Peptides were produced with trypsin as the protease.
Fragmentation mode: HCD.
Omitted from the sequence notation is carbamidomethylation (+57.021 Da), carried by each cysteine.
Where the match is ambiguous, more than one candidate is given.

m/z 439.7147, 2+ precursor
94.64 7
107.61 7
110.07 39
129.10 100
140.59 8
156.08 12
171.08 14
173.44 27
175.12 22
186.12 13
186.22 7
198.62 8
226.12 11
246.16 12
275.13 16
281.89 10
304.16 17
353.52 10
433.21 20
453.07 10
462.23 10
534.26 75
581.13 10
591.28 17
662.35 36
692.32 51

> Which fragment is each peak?
175.12 = y1; 304.16 = y2; 433.21 = y3; 534.26 = y4; 662.35 = y5

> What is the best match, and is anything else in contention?
TDKTEER
Confidence in the match: very high

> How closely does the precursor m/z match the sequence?
Theoretical m/z = 439.7143, thus error = +0.8 ppm.

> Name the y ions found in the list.
y1, y2, y3, y4 and y5.